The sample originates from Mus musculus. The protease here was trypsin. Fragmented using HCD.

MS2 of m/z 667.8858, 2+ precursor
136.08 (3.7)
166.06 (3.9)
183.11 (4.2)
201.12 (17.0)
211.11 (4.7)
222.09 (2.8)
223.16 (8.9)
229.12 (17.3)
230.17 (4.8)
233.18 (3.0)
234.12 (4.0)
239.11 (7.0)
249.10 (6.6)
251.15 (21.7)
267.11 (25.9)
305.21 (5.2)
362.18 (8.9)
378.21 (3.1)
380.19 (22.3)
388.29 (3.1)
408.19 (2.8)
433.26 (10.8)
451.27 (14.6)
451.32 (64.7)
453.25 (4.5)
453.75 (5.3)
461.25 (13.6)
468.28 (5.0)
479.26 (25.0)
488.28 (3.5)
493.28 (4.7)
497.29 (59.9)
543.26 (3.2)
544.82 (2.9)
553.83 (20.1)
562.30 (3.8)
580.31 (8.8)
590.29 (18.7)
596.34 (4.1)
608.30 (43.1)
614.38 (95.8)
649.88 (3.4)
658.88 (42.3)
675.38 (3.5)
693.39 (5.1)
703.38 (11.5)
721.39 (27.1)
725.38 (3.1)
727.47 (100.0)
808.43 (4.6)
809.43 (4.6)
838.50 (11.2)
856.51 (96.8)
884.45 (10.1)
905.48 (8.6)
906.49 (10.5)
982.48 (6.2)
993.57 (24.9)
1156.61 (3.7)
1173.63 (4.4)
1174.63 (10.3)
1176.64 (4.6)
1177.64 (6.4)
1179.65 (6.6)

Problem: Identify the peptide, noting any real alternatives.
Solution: EVLHELYK(+304.21), probability 0.99

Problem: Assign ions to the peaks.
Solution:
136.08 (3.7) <imm. Y>
166.06 (3.9) <none>
183.11 (4.2) <none>
201.12 (17.0) <a2>
211.11 (4.7) <b2-H2O>
222.09 (2.8) <none>
223.16 (8.9) <internal LH-CO>
229.12 (17.3) <b2>
230.17 (4.8) <none>
233.18 (3.0) <none>
234.12 (4.0) <none>
239.11 (7.0) <internal HE-CO>
249.10 (6.6) <internal HE-H2O>
251.15 (21.7) <internal LH>
267.11 (25.9) <internal HE>
305.21 (5.2) <cleaved tag>
362.18 (8.9) <internal LHE-H2O>
378.21 (3.1) <none>
380.19 (22.3) <internal LHE>
388.29 (3.1) <none>
408.19 (2.8) <none>
433.26 (10.8) <none>
451.27 (14.6) <a4>
451.32 (64.7) <y1>
453.25 (4.5) <none>
453.75 (5.3) <none>
461.25 (13.6) <b4-H2O>
468.28 (5.0) <none>
479.26 (25.0) <b4>
488.28 (3.5) <y5-H2O^2+>
493.28 (4.7) <internal LHEL>
497.29 (59.9) <y5^2+>
543.26 (3.2) <internal HELY>
544.82 (2.9) <y6-H2O^2+>
553.83 (20.1) <y6^2+>
562.30 (3.8) <none>
580.31 (8.8) <a5>
590.29 (18.7) <b5-H2O>
596.34 (4.1) <none>
608.30 (43.1) <b5>
614.38 (95.8) <y2>
649.88 (3.4) <none>
658.88 (42.3) <precursor-H2O^2+>
675.38 (3.5) <none>
693.39 (5.1) <a6>
703.38 (11.5) <b6-H2O>
721.39 (27.1) <b6>
725.38 (3.1) <none>
727.47 (100.0) <y3>
808.43 (4.6) <none>
809.43 (4.6) <none>
838.50 (11.2) <y4-H2O>
856.51 (96.8) <y4>
884.45 (10.1) <b7>
905.48 (8.6) <none>
906.49 (10.5) <none>
982.48 (6.2) <none>
993.57 (24.9) <y5>
1156.61 (3.7) <none>
1173.63 (4.4) <none>
1174.63 (10.3) <none>
1176.64 (4.6) <none>
1177.64 (6.4) <none>
1179.65 (6.6) <none>

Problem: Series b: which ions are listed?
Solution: b2, b4, b5, b6 and b7.

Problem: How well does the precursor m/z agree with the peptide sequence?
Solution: Calculation gives m/z 667.8856, hence an error of +0.3 ppm.

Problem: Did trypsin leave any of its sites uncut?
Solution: Missed sites: 0.

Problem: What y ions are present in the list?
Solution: y1, y2, y3, y4, y5 and y6.